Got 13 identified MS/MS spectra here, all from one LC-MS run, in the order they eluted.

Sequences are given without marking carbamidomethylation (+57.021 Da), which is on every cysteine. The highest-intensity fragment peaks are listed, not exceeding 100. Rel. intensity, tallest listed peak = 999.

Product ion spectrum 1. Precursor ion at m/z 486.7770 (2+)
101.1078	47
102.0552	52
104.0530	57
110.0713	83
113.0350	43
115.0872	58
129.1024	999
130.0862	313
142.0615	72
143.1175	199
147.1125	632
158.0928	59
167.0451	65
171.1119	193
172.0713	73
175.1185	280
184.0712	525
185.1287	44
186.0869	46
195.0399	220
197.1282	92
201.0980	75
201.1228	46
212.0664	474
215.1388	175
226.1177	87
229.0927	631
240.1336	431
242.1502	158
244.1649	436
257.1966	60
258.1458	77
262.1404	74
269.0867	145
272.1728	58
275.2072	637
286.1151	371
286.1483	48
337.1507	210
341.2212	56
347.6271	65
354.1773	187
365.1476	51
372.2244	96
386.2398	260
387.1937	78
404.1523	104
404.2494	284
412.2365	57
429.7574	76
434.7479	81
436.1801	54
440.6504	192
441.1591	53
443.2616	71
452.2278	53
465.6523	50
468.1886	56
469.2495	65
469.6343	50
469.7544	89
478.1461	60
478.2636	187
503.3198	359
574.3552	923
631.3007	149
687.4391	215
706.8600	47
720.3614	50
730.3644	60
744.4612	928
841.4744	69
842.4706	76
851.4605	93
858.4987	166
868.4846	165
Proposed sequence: NNGLAVEKK (confidence 99%)
Explained peaks: 129.1024 y1-H2O; 744.4612 y7; 574.3552 y5; 275.2072 y2; 147.1125 y1; 229.0927 b2; 212.0664 b2-NH3; 240.1336 internal EK-H2O; 286.1151 b3; 503.3198 y4; 130.0862 y1-NH3; 404.2494 y3; 386.2398 y3-H2O; 687.4391 y6; 143.1175 internal GL-CO; 171.1119 internal GL; 478.2636 parent-NH3++; 858.4987 y8; 242.1502 internal GLA; 269.0867 b3-NH3; 258.1458 internal EK; 429.7574 y8++; 201.0980 a2; 172.0713 internal NG; 841.4744 y8-NH3; 257.1966 y2-H2O; 452.2278 b5-H2O; 102.0552 imm(E); 101.1078 imm(K); 185.1287 internal LA

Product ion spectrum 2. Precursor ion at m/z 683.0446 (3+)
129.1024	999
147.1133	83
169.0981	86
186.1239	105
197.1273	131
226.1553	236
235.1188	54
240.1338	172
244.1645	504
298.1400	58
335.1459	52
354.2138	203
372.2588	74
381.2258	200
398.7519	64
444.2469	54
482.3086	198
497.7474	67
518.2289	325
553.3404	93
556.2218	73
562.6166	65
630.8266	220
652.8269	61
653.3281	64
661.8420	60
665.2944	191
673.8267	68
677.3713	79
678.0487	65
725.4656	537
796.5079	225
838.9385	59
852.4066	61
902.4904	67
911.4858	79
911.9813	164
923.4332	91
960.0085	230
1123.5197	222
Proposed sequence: KPAEEEPAAEKAPAAGKKPK (confidence 85%)
Explained peaks: 129.1024 y1-H2O; 244.1645 y2; 518.2289 b10-NH3++; 226.1553 b2; 960.0085 y19++; 796.5079 y8; 240.1338 internal PAA; 911.9813 y18++ M+1; 553.3404 internal PAAGKK; 923.4332 b9; 147.1133 y1; 911.4858 y18++; 677.3713 parent-NH3+++; 372.2588 y3; 556.2218 internal PAEEE; 902.4904 b18++; 398.7519 y8++; 852.4066 b8; 298.1400 internal PAE

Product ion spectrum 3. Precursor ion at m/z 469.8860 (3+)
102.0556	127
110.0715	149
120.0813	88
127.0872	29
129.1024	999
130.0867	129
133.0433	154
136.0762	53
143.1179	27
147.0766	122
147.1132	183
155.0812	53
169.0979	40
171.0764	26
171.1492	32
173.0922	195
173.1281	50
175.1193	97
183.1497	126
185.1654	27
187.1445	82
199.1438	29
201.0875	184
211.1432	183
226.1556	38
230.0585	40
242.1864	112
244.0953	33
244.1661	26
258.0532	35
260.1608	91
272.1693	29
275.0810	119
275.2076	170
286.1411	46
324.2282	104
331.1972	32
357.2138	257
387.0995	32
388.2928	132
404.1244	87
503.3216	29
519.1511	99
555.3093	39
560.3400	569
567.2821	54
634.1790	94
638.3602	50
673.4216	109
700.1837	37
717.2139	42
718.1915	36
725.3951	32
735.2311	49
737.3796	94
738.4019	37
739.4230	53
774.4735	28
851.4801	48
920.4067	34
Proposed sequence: CNEDDTIGDLKK (confidence 99%)
Explained peaks: 129.1024 y1-H2O; 560.3400 y5; 357.2138 internal DLK; 147.1132 y1; 275.2076 y2; 133.0433 a1; 388.2928 y3; 130.0867 y1-NH3; 102.0556 imm(E); 275.0810 b2; 673.4216 y6; 519.1511 b4; 634.1790 b5; 404.1244 b3; 735.2311 b6; 286.1411 internal IGD; 717.2139 b6-H2O; 258.0532 b2-NH3; 387.0995 b3-NH3; 503.3216 y4; 774.4735 y7

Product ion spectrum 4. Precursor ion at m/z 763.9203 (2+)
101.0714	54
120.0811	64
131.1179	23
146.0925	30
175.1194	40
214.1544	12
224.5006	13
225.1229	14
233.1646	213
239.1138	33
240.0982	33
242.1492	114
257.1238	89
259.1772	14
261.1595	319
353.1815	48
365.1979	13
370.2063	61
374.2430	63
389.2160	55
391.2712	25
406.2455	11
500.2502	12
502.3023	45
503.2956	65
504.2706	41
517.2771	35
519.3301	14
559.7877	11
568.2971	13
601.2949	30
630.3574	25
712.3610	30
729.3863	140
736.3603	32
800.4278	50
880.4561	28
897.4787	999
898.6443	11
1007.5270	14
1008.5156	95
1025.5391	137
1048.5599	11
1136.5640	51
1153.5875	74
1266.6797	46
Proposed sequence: IFLQQPAPESQLR (confidence 99%)
Explained peaks: 897.4787 y8; 261.1595 b2; 233.1646 a2; 729.3863 y6; 1025.5391 y9; 242.1492 internal LQ; 1008.5156 y9-NH3; 257.1238 internal QQ; 1153.5875 y10; 503.2956 y4; 120.0811 imm(F); 374.2430 b3; 370.2063 internal LQQ; 389.2160 internal FLQ; 101.0714 imm(Q); 1136.5640 y10-NH3; 800.4278 y7; 1266.6797 y11; 502.3023 b4; 504.2706 y9-H2O++; 175.1194 y1; 517.2771 internal FLQQ; 712.3610 y6-NH3; 880.4561 y8-NH3; 630.3574 b5; 1007.5270 b9-NH3; 568.2971 y10-H2O++; 365.1979 y6++; 214.1544 internal LQ-CO

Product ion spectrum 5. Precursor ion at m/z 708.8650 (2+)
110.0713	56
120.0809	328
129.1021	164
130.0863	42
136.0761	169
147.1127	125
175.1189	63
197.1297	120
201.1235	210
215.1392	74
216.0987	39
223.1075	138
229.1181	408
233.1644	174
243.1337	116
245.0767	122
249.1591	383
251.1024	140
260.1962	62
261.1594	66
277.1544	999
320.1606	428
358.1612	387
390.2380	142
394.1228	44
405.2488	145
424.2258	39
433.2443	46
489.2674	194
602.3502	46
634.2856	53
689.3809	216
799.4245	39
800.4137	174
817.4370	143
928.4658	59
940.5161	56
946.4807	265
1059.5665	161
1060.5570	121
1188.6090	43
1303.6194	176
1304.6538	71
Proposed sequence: IDELEQSINDLK (confidence 99%)
Explained peaks: 229.1181 b2; 358.1612 b3; 946.4807 y8; 689.3809 y6; 201.1235 a2; 489.2674 y4; 800.4137 y7-NH3; 129.1021 y1-H2O; 1059.5665 y9; 817.4370 y7; 147.1127 y1; 260.1962 y2; 928.4658 b8; 602.3502 y5; 1188.6090 y10; 130.0863 y1-NH3; 799.4245 y7-H2O

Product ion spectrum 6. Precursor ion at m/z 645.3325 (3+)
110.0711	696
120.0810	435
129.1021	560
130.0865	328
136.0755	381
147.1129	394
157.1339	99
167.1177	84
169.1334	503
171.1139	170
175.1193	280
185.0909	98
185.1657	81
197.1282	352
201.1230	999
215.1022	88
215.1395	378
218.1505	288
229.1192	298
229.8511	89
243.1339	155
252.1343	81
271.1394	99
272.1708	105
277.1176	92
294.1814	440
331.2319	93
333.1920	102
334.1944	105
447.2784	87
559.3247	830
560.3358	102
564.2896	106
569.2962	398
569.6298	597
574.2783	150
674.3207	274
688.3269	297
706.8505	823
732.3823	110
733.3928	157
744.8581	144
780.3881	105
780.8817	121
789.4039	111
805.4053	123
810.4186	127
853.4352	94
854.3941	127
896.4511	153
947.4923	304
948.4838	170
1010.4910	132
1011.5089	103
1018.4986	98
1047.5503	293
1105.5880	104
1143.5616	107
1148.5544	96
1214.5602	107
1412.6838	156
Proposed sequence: DLPPVPTAGFENHPMLAK (confidence 90%)
Explained peaks: 201.1230 a2; 559.3247 y5; 706.8505 y13++; 110.0711 imm(H); 569.6298 y16+++ M+1; 129.1021 y1-H2O; 169.1334 internal PV-CO; 294.1814 internal PPV; 120.0810 imm(F); 569.2962 y16+++; 147.1129 y1; 197.1282 internal PV; 130.0865 y1-NH3; 229.1192 b2; 688.3269 b13++; 218.1505 y2; 1412.6838 y13; 810.4186 y7; 1143.5616 y10; 853.4352 y16++; 331.2319 y3; 277.1176 internal FE

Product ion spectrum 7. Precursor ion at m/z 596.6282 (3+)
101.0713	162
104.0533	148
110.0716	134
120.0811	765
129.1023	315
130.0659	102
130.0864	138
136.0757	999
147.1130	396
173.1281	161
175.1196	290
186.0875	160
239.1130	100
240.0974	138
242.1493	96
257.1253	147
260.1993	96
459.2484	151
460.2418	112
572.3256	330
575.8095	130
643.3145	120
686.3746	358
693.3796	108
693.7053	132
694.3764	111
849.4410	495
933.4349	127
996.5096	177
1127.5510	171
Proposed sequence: QQYLQMFYNLHFR (confidence 99%)
Explained peaks: 136.0757 imm(Y); 120.0811 imm(F); 849.4410 y6; 686.3746 y5; 175.1196 y1; 996.5096 y7; 1127.5510 y8; 101.0713 a1; 459.2484 y3; 104.0533 imm(M); 257.1253 b2; 240.0974 b2-NH3; 110.0716 imm(H); 239.1130 b2-H2O; 242.1493 internal LQ

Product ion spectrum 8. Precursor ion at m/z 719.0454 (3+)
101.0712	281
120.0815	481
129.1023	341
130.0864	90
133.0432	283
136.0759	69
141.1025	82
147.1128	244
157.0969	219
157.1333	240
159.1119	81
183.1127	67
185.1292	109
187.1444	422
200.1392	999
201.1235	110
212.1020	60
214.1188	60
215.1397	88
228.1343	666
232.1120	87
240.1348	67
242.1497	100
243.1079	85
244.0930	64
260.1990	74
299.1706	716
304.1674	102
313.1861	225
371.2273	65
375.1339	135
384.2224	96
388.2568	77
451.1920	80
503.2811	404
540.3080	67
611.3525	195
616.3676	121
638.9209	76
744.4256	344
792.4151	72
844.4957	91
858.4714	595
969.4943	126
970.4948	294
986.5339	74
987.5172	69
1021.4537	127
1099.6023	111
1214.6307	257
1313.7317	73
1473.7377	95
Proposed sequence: NIAIQAACVDLQNQIDQLK (confidence 99%)
Explained peaks: 200.1392 a2; 299.1706 b3; 228.1343 b2; 858.4714 y7; 503.2811 y4; 744.4256 y6; 129.1023 y1-H2O; 133.0432 imm(C(cam)); 101.0712 imm(Q); 1214.6307 y10; 147.1128 y1; 157.1333 internal IA-CO; 313.1861 internal AIQ; 611.3525 b6; 375.1339 internal CVD; 969.4943 y8-NH3; 616.3676 y5; 1099.6023 y9; 185.1292 internal IA; 242.1497 internal IQ; 384.2224 internal AIQA; 1473.7377 y12; 130.0864 y1-NH3; 243.1079 internal QN; 388.2568 y3; 986.5339 y8; 260.1990 y2; 1313.7317 y11; 540.3080 b5; 371.2273 y3-NH3; 244.0930 internal DQ

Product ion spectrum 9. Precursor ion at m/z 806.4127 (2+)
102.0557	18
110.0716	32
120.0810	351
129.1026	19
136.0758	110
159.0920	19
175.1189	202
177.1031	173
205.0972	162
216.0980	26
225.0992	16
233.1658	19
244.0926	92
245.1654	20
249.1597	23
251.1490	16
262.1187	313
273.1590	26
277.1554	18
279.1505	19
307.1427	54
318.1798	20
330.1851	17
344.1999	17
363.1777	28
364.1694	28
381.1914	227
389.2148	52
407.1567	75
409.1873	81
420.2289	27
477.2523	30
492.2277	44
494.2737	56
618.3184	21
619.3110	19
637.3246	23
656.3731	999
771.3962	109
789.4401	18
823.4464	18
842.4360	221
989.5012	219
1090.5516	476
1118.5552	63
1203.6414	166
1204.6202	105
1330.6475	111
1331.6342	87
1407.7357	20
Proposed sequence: GFGFITFADPAVVDR (confidence 99%)
Explained peaks: 656.3731 y6; 1090.5516 y10; 120.0810 imm(F); 262.1187 b3; 381.1914 a4; 842.4360 y8; 989.5012 y9; 175.1189 y1; 177.1031 a2; 1203.6414 y11; 205.0972 b2; 771.3962 y7; 409.1873 b4; 389.2148 y3; 1407.7357 y13; 318.1798 internal GFI

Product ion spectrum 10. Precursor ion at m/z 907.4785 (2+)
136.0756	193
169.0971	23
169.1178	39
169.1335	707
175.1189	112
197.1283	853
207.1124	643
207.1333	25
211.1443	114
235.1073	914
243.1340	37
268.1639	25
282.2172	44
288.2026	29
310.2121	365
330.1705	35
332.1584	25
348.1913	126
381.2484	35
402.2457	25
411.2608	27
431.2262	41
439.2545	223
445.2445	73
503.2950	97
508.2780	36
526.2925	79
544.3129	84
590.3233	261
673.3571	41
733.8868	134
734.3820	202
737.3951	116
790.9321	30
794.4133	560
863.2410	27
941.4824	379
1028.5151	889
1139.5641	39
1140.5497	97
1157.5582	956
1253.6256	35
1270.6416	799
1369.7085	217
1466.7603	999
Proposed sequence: AYLPVIESFGFSSQLR (confidence 99%)
Explained peaks: 1466.7603 y13; 1157.5582 y10; 235.1073 b2; 1028.5151 y9; 197.1283 internal PV; 1270.6416 y11; 169.1335 internal PV-CO; 207.1124 a2; 794.4133 y7; 941.4824 y8; 310.2121 internal LPV; 590.3233 y5; 439.2545 internal PVIE; 1369.7085 y12; 734.3820 y13++ M+1; 136.0756 imm(Y); 733.8868 y13++; 348.1913 b3; 737.3951 y6; 211.1443 internal LP; 175.1189 y1; 503.2950 y4; 544.3129 b5; 445.2445 b4; 673.3571 internal PVIESF; 243.1340 internal IE; 1253.6256 y11-NH3; 288.2026 y2

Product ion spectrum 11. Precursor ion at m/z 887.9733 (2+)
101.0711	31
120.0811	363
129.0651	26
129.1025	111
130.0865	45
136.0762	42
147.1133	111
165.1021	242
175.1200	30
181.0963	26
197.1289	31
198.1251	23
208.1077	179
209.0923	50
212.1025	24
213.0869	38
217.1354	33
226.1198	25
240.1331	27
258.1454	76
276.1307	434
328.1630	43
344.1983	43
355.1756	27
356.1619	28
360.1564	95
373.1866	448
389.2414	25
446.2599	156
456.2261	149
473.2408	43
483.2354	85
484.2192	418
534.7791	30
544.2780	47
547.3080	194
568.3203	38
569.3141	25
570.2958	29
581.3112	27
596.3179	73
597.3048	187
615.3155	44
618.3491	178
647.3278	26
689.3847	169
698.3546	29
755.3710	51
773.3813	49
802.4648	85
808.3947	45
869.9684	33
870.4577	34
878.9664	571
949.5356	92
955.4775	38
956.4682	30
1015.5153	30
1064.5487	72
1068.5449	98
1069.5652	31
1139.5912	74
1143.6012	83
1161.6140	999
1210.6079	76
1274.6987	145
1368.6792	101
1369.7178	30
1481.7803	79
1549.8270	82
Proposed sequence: QPFQLPDFIAATGIEK (confidence 99%)
Explained peaks: 1161.6140 y11; 878.9664 parent-H2O++; 373.1866 b3; 484.2192 b4-NH3; 120.0811 imm(F); 547.3080 y5; 597.3048 b5-NH3; 208.1077 b2-H2O; 618.3491 y6; 689.3847 y7; 446.2599 y4; 1274.6987 y12; 147.1133 y1; 129.1025 y1-H2O; 1368.6792 b13-H2O; 1068.5449 b9-H2O; 360.1564 internal PDF; 949.5356 y9; 483.2354 b4-H2O; 802.4648 y8; 1143.6012 y11-H2O; 1549.8270 y14; 1481.7803 b14-H2O; 1210.6079 b11-H2O; 258.1454 y2-H2O; 1139.5912 b10-H2O; 596.3179 b5-H2O; 1064.5487 y10; 209.0923 b2-NH3; 544.2780 internal PDFIA; 808.3947 b7-H2O; 130.0865 y1-NH3; 615.3155 internal PDFIAA; 473.2408 internal LPDF; 955.4775 b8-H2O; 213.0869 internal PD; 101.0711 a1; 698.3546 internal PFQLPD; 356.1619 b3-NH3; 581.3112 y11++; 355.1756 b3-H2O; 226.1198 b2; 389.2414 y3; 198.1251 a2

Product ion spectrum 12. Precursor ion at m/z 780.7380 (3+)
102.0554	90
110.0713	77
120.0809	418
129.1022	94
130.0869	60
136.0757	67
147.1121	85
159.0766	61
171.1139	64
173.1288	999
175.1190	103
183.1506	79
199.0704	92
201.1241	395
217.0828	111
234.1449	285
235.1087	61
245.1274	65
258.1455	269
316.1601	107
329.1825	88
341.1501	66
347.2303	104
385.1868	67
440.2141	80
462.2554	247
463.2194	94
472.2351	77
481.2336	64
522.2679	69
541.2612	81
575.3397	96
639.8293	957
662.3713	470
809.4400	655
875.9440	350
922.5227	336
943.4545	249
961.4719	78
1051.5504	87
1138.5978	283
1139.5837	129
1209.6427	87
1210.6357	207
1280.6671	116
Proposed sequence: SLGAETPFASVAASELFSLDLSK (confidence 99%)
Explained peaks: 173.1288 a2; 809.4400 y7; 662.3713 y6; 120.0809 imm(F); 201.1241 b2; 922.5227 y8; 234.1449 y2; 1138.5978 y10; 258.1455 b3; 943.4545 b10-H2O; 462.2554 y4; 1280.6671 y12; 217.0828 internal SE; 347.2303 y3; 575.3397 y5; 463.2194 internal FSLD; 129.1022 y1-H2O; 199.0704 internal SE-H2O; 102.0554 imm(E); 329.1825 b4; 1209.6427 y11; 1051.5504 y9; 147.1121 y1; 541.2612 b6-H2O; 440.2141 b5-H2O; 961.4719 b10; 245.1274 internal PF; 171.1139 internal LG; 159.0766 internal AS; 235.1087 internal FS; 130.0869 y1-NH3

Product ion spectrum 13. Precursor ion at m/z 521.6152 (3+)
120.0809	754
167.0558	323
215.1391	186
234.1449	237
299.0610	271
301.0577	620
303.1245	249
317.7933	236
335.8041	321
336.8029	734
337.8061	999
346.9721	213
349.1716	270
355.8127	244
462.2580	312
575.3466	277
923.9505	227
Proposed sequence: NLIEEFLEILDSK (confidence 90%)
Explained peaks: 120.0809 imm(F); 462.2580 y4; 575.3466 y5; 349.1716 y3; 234.1449 y2

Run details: Protease: trypsin. Mass spectrometer used: Q Exactive.